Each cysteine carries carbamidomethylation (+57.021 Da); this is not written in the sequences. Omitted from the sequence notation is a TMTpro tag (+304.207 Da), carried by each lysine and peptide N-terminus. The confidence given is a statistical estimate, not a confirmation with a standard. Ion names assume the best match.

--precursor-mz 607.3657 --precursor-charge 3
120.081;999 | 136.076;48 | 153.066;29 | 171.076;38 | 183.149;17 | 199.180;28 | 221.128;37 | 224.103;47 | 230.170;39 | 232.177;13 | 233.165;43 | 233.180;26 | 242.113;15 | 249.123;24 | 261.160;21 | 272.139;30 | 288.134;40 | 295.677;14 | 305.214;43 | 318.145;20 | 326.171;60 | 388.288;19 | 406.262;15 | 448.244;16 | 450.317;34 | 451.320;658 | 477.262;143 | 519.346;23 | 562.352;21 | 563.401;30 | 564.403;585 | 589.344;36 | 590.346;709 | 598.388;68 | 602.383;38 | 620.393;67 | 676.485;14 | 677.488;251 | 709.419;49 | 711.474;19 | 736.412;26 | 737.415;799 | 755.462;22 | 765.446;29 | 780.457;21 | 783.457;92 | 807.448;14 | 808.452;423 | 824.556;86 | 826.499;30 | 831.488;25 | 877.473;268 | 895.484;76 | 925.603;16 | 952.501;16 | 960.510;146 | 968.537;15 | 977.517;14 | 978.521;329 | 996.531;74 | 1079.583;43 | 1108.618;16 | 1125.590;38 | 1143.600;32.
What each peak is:
451.320: y1
564.403: y2
677.488: y3
824.556: y4
925.603: y5
477.262: b2
590.346: b3
737.415: b4
808.452: b5
895.484: b6
996.531: b7
1143.600: b8
877.473: b6-H2O
978.521: b7-H2O
1125.590: b8-H2O
562.352: a3
709.419: a4
780.457: a5
968.537: a7
221.128: internal TF-CO
233.165: internal LF-CO
249.123: internal TF
261.160: internal LF
120.081: imm. F
305.214: cleaved tag
Best candidate: GDLFASTFLIK
Chance of being right: 99%
Alternative assignments: none close
Mods: only the fixed ones; Error: +0.7 ppm; Bonds covered: 9 of 10; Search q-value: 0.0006; Measured neutral mass: 1819.075 Da; Order not shown by the fragments: G1-D2

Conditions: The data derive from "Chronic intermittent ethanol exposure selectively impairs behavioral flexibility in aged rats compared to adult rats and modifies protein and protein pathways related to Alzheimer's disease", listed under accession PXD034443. Species: Rattus norvegicus. Experimental condition: material: hippocampus; time: aged (70 weeks old at start); tmt mix: ethanol gavage and water gavage rats; fraction: 19. Proteins were subjected to digestion with trypsin. Instrument | Q Exactive HF.